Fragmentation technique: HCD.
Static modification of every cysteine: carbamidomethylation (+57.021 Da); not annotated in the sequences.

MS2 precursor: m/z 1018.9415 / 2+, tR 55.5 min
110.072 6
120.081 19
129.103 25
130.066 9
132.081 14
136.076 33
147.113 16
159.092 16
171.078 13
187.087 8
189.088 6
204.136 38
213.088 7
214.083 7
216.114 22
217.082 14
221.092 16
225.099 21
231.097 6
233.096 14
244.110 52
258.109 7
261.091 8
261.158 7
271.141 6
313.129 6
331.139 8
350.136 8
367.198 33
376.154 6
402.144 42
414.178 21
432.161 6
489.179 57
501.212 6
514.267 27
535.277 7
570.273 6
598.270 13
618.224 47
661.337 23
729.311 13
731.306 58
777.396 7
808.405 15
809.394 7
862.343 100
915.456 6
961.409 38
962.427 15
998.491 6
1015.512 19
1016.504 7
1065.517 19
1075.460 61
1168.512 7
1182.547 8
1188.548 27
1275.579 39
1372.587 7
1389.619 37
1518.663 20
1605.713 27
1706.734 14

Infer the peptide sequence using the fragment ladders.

Neutral precursor mass: 2035.868 Da, from m/z 1018.9415 at charge 2+.

With water plus a proton (19.018) as the starting point, the y ladder from the C-terminus reads:
y 402.144: +383.126 = an unresolved gap
y 489.179: +87.035 = S
y 618.224: +129.045 = E
y 731.306: +113.082 = L/I
y 862.343: +131.037 = M
y 961.409: +99.066 = V
y 1075.460: +114.051 = N
y 1188.548: +113.088 = L/I
y 1275.579: +87.031 = S
y 1389.619: +114.040 = N
y 1518.663: +129.044 = E
y 1605.713: +87.050 = S
End of the y ladder to MH+: 431.16 = an unresolved gap

The b-ion series, read from the N-terminus, with a start of 1.007 (one proton):
b2 244.110: +243.103 = possibly D + K, or D + Q, or E + N, or G + W
b3 331.139: +87.029 = S
b 962.427: +631.288 = an unresolved gap

Across the two ladders, b 331.139 to the complement of y 1605.713: 101.03 = T

Partial sequence: <gap 243.103>STSENSLNVMLES<gap 383.126>. L = Leu or Ile.

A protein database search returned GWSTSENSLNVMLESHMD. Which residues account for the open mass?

243.103 = GW (calculated 243.101)
383.126 = HMD (calculated 383.126)
Peptide mass: 2035.862 Da (calculated).

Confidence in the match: 0.99
Peak annotations:
m/z 110.07: Imm-H
m/z 159.09: Imm-W
m/z 171.08: internal ST-H2O
m/z 189.09: internal ST
m/z 216.11: a2
m/z 217.08: internal SE
m/z 225.10: internal SH
m/z 244.11: b2
m/z 313.13: b3-H2O
m/z 331.14: b3
m/z 402.14: y3
m/z 414.18: b4-H2O
m/z 489.18: y4
m/z 501.21: b5-H2O
m/z 618.22: y5
m/z 731.31: y6
m/z 862.34: y7
m/z 961.41: y8
m/z 962.43: b9
m/z 1075.46: y9
m/z 1188.55: y10
m/z 1275.58: y11
m/z 1372.59: y12-NH3
m/z 1389.62: y12
m/z 1518.66: y13
m/z 1605.71: y14
m/z 1706.73: y15